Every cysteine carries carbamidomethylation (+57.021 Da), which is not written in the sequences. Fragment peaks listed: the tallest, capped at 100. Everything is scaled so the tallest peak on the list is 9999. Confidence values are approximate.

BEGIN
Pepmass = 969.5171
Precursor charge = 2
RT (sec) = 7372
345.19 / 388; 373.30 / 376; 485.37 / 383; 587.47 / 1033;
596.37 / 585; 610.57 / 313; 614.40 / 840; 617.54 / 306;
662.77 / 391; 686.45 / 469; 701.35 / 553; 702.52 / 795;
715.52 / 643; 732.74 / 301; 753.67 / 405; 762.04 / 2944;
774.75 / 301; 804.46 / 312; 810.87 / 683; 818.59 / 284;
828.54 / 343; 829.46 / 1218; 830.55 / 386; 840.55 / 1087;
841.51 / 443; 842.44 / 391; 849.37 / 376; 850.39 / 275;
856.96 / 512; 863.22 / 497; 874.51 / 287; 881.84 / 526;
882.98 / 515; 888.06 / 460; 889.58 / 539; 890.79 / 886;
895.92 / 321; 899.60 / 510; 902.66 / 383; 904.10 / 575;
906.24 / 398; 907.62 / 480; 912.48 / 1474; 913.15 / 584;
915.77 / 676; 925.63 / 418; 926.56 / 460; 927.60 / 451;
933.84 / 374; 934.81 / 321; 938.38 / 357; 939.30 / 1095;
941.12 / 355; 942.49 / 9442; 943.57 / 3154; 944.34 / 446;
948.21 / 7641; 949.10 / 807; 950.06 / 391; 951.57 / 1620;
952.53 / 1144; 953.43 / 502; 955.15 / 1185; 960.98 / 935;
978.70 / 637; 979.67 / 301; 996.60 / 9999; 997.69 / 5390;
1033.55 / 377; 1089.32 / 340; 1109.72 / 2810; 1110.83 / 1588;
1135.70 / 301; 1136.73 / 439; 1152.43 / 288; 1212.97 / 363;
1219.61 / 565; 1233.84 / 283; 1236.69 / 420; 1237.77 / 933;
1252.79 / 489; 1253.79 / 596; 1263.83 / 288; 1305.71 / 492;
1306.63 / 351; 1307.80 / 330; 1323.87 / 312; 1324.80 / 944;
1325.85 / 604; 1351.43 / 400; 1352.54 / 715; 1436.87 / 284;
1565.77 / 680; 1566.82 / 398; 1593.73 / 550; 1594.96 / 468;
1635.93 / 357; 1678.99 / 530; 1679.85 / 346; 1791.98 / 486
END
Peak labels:
345.19  y3 +TPK
587.47  y5 +LE
686.45  y6 +V
899.60  y8 +NV
996.60  y9 +P
1109.72  y10 +I
1237.77  y11 +Q
1324.80  y12 +S
912.48  y17^2
485.37  b5
614.40  b6 +E
701.35  b7 +S
829.46  b8 +Q
942.49  b9 +I
1252.79  b12 +PNV
1791.98  b17
978.70  y9-H2O
1635.93  y15-H2O
596.37  b6-H2O
830.55  b8 13C
943.57  b9 13C
997.69  y9 13C
1110.83  y10 13C
1325.85  y12 13C
Candidates, best first:
#1 (+43.01)-AGLAEESQIPNVVLETPK, 0.90
Molecular formula: C84H140N22O30
Monoisotopic mass: 1937.0106 Da
Error: +4.7 ppm
Intensity explained: 48%
Bonds covered: 11 of 17
Protein: Arginine--tRNA ligase (argS, P46906)
Location: 22-39
Protein's organism: Bacillus subtilis
Residues whose order the peaks leave open: G2-E5, N11-V12, L14-E15, T16-P17

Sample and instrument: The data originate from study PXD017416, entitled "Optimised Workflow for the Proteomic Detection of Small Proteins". The sample was obtained from Bacillus subtilis subsp. subtilis str. 168. Recorded for this sample: strain: 168 trp+; material: cells; extract: Lys-C digest; method: LTQ Orbitrap Elite, CID. Acquired with CID fragmentation. Fragment masses are of low resolution, good to about 0.5 m/z.